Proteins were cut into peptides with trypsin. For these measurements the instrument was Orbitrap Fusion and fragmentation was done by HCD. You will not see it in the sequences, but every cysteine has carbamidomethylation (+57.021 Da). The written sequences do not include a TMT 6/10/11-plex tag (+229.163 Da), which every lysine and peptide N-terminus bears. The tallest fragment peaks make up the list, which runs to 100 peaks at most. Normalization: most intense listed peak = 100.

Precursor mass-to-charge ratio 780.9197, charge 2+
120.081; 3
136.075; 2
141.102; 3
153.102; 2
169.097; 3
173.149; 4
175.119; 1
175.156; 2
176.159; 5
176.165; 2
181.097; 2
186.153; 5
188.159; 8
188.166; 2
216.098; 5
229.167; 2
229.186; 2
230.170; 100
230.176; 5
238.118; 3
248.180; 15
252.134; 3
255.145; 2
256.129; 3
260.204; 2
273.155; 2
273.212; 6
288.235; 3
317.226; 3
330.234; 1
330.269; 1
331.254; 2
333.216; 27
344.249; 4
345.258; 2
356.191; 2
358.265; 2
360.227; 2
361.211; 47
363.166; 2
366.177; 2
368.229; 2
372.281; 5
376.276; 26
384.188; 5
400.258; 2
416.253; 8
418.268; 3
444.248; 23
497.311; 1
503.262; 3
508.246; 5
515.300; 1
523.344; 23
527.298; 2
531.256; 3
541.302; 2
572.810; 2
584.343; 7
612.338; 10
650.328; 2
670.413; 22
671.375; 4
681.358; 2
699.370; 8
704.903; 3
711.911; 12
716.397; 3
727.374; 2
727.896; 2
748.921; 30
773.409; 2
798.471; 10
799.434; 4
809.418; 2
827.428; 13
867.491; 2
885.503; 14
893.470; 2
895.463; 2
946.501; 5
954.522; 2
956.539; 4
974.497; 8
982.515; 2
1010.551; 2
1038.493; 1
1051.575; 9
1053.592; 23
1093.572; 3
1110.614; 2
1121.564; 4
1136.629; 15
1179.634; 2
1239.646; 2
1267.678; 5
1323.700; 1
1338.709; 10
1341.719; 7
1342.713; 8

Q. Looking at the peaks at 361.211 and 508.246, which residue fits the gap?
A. Delta = 147.035; match: methionine (M) with oxidation (residue mass 147.035).

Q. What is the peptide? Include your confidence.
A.
1. MM[+15.9949]PASQFFK [95%]

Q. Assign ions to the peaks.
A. {"376.28": "y1", "523.34": "y2", "670.41": "y3", "798.47": "y4", "885.50": "y5", "956.54": "y6", "1053.59": "y7", "527.30": "y7 2+", "361.21": "b1", "508.25": "b2", "1038.49": "b7", "358.27": "y1-H2O", "867.49": "y5-H2O", "1136.63": "y8-CH4SO", "444.25": "b2-CH4SO", "541.30": "b3-CH4SO", "612.34": "b4-CH4SO", "699.37": "b5-CH4SO", "827.43": "b6-CH4SO", "974.50": "b7-CH4SO", "1121.56": "b8-CH4SO", "333.22": "a1", "748.92": "precursor-CH4SO 2+", "238.12": "internal-PAS-H2O", "256.13": "internal-PAS", "363.17": "internal-SQF", "384.19": "internal-PASQ", "531.26": "internal-PASQF", "120.08": "immonium F", "230.17": "whole tag"}

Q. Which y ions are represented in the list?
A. y1, y2, y3, y4, y5, y6 and y7.

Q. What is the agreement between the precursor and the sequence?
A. The calculated m/z comes out at 780.9196, for an error of +0.2 ppm.

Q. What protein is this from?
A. Cytosolic 10-formyltetrahydrofolate dehydrogenase (Aldh1l1, P28037), residues 299 to 307 (not unique: other genes encoding it, 1).

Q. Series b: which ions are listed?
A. b1, b2 and b7.